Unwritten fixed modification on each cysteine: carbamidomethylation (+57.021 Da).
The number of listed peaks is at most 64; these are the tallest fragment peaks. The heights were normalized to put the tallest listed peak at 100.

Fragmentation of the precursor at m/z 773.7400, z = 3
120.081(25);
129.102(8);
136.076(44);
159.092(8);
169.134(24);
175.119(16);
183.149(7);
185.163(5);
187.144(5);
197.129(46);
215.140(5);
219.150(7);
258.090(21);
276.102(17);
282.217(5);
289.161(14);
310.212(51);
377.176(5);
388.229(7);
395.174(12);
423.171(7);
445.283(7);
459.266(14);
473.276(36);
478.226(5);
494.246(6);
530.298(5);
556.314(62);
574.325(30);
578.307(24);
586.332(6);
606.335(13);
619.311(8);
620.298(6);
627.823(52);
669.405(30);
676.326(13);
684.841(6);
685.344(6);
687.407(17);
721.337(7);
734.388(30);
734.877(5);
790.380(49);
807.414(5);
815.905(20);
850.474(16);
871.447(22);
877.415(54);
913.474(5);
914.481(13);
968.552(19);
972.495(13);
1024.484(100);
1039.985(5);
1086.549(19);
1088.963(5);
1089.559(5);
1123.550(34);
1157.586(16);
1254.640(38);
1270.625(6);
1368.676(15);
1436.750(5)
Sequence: [Acetyl]-VGLYTIYVNPANTHQFAVGGR - 90%
Chemical formula: C106H159N29O30
Theoretical neutral mass: 2318.1808 Da
Mass error: +7.5 ppm
From protein: DDB1- and CUL4-associated factor 8 (DCAF8, Q5TAQ9)
Residues: 332-352
Protein's organism: Homo sapiens
Neutral mass: 2318.198 Da
Residues whose order the peaks leave open: G2-I6, Y7-V8
Peaks accounted for: {"F immonium": 120.081, "Y immonium": 136.076, "y1": 175.119, "y3": 289.161, "y4": 388.229, "y5": 459.266, "y6": 606.335, "y12-NH3^2": 619.311, "y12^2": 627.823, "y13-NH3^2": 676.326, "y13^2": 684.841, "y13^2 iso1": 685.344, "y7": 734.388, "y15^2": 815.905, "y8": 871.447, "y9": 972.495, "y10": 1086.549, "y20^2": 1089.559, "y11": 1157.586, "y12": 1254.640, "y13": 1368.676}

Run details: The sample analysed here came from Homo sapiens. The protein sample was treated with trypsin for digestion. Fragmentation = HCD.